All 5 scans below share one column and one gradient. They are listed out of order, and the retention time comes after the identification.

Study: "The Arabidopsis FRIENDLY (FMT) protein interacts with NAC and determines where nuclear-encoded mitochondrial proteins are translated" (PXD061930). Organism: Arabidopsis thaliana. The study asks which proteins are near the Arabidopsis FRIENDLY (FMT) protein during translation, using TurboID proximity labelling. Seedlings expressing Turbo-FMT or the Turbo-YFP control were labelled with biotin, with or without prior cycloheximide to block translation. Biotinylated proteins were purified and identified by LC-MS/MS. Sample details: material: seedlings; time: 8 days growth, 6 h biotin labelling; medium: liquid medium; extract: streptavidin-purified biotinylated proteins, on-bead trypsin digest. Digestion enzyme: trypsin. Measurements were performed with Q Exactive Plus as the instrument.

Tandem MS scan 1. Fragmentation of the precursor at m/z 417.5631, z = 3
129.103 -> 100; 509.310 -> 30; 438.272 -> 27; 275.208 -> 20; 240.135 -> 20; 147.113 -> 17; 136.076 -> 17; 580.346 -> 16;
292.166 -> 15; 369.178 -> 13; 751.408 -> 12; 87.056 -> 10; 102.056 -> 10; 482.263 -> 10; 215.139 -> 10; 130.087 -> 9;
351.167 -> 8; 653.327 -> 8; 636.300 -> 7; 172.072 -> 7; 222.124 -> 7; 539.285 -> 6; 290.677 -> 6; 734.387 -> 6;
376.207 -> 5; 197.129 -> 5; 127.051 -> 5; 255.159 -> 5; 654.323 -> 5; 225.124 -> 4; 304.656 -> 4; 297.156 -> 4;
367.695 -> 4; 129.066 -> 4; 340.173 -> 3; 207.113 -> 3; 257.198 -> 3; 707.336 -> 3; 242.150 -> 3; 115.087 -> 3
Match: EKELGNAAYKK
Certainty: near certain, 99%
Close rivals: -
Annotation:
mz,ion
147.113,y1+
275.208,y2+
438.272,y3+
509.310,y4+
255.159,y4++
580.346,y5+
290.677,y5++
751.408,y7+
376.207,y7++
129.103,y1-H2O+
130.087,y1-NH3+
257.198,y2-H2O+
734.387,y7-NH3+
367.695,y7-NH3++
240.135,b2-H2O+
369.178,b3-H2O+
482.263,b4-H2O+
539.285,b5-H2O+
653.327,b6-H2O+
102.056,a1+
172.072,int(GN)
292.166,int(YK)
87.056,N immonium
136.076,Y immonium
Retention time: 30.9 min

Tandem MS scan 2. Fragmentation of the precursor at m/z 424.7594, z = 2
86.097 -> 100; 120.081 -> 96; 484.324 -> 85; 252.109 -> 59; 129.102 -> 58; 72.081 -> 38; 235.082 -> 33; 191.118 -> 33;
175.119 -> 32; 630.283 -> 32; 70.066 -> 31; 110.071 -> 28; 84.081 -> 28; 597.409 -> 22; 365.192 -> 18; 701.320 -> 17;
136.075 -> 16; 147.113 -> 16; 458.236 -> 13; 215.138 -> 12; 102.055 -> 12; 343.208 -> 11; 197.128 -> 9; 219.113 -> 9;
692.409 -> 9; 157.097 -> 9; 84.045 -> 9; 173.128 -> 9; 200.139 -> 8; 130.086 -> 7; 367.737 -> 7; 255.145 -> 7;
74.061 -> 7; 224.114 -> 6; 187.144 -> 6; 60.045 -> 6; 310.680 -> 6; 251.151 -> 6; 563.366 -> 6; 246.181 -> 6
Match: NHIPIVR
Certainty: near certain, 99%
Close rivals: -
Annotation:
mz,ion
175.119,y1+
484.324,y4+
597.409,y5+
367.737,y6++
252.109,b2+
365.192,b3+
235.082,b2-NH3+
224.114,a2+
251.151,int(HI)
70.066,P immonium
72.081,V immonium
86.097,L/I immonium
110.071,H immonium
Retention time: 44.8 min

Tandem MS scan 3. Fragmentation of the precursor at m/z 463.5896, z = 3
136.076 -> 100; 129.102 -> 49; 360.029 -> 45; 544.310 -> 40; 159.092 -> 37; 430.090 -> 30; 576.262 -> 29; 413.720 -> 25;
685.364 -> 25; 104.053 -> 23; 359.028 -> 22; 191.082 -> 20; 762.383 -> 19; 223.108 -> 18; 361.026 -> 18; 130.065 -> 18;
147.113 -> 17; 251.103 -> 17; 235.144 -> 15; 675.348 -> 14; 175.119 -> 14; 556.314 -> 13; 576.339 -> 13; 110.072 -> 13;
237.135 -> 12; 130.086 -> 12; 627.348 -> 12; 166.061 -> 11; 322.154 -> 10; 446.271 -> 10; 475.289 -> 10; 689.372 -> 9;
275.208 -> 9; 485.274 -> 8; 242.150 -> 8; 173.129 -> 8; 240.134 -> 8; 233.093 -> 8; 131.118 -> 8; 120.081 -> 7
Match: KEQVAAWTAEKK
Certainty: near certain, 99%
Close rivals: -
Annotation:
mz,ion
147.113,y1+
275.208,y2+
475.289,y4+
576.339,y5+
485.274,b4+
556.314,b5+
627.348,b6+
129.102,y1-H2O+
130.086,y1-NH3+
240.134,b2-H2O+
159.092,W immonium
Retention time: 43.6 min

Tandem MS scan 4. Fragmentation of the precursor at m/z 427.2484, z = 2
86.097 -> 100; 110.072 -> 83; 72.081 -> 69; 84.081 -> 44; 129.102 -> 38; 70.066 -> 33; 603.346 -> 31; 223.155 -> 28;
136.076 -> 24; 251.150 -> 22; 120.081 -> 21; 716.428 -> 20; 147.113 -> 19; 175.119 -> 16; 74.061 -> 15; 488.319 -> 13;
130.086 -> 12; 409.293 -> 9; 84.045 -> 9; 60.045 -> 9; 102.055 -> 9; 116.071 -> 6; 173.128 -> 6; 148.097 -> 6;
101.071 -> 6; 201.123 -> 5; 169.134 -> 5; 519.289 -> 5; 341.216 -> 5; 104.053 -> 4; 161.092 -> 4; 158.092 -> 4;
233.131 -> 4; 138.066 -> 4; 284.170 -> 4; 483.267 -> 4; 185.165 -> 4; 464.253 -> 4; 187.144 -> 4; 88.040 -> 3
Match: HLDLLSR
Certainty: very likely, 95%
Close rivals: -
Annotation:
mz,ion
175.119,y1+
488.319,y4+
603.346,y5+
716.428,y6+
251.150,b2+
158.092,y1-NH3+
223.155,a2+
173.128,int(LS-CO)
201.123,int(LS)
60.045,S immonium
86.097,L/I immonium
88.040,D immonium
110.072,H immonium
Retention time: 64.2 min

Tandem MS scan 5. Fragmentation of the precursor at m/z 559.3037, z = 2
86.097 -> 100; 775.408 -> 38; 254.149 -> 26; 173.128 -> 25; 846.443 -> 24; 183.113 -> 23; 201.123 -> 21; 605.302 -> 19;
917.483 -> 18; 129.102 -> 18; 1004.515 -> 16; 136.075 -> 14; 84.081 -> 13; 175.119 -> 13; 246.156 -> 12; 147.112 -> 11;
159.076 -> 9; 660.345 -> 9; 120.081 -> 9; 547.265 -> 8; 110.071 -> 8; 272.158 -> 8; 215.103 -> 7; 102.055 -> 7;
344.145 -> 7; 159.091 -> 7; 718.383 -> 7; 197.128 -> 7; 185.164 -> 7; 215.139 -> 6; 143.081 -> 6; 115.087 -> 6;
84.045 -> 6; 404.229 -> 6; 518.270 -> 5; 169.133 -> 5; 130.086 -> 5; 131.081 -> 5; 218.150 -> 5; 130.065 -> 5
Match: LSAAGISNWAK
Certainty: near certain, 99%
Close rivals: -
Annotation:
mz,ion
147.112,y1+
218.150,y2+
404.229,y3+
518.270,y4+
605.302,y5+
718.383,y6+
775.408,y7+
846.443,y8+
917.483,y9+
1004.515,y10+
201.123,b2+
272.158,b3+
129.102,y1-H2O+
130.086,y1-NH3+
183.113,b2-H2O+
254.149,b3-H2O+
173.128,a2+
115.087,int(AA-CO)
131.081,int(SA-CO)
143.081,int(AA)
159.076,int(SA)
84.081,K-NH3 immonium
86.097,L/I immonium
159.091,W immonium
Retention time: 87.1 min